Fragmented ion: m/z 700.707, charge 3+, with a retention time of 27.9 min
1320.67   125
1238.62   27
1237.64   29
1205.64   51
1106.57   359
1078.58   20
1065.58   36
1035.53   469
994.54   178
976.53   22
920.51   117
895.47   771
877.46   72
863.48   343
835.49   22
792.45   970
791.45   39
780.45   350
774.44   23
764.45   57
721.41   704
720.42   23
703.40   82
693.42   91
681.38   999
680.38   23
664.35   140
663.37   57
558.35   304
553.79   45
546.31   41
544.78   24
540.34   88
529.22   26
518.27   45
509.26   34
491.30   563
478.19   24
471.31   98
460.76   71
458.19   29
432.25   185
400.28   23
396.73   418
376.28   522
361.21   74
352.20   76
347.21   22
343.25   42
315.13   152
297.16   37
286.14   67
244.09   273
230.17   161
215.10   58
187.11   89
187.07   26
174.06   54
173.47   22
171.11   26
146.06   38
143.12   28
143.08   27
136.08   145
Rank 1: [TMT6plex]-LGASYAAGDAVDVW[Trp->Kynurenin]DK[TMT6plex]
Probability: 90%
Other contenders: none
Modifications: a TMT 6/10/11-plex tag on the N-terminus, oxidation to kynurenine on W14 and a TMT 6/10/11-plex tag on K16
Monoisotopic mass: 2099.0941 Da
Matched intensity: 86%
Backbone bonds with an ion: 15 of 15
Labelled peaks:
136.08  imm Y
143.08  internal AA
143.12  internal AV-CO
171.11  internal AV
187.07  internal DA
187.11  internal VD-CO
215.10  internal VD
230.17  cleaved tag
244.09  internal AGD
286.14  internal DAV
315.13  internal AAGD
343.25  b1
376.28  y1
400.28  b2
471.31  b3
491.30  y2
540.34  b4-H2O
558.35  b4
663.37  y3-H2O
664.35  y3-NH3
681.38  y3
693.42  a5
703.40  b5-H2O
721.41  b5
764.45  a6
774.44  b6-H2O
780.45  y4
792.45  b6
835.49  a7
863.48  b7
877.46  y5-H2O
895.47  y5
920.51  b8
976.53  y6-H2O
994.54  y6
1035.53  b9
1065.58  y7
1078.58  a10
1106.57  b10
1205.64  b11
1320.67  b12

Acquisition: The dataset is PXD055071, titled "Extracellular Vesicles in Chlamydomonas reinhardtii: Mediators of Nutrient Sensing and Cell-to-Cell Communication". Sampled organism(s): Chlamydomonas reinhardtii. Cells grown in TAP or nitrogen-free TAP under continuous light at 25 °C; extracellular vesicles isolated from culture medium and proteins analysed by LC-MS/MS on an Orbitrap Fusion. Sample details: material: extracellular vesicles from culture medium. Proteolytic enzyme: trypsin. The peptide ions were fragmented by HCD; the mass spectrometer was Orbitrap Fusion.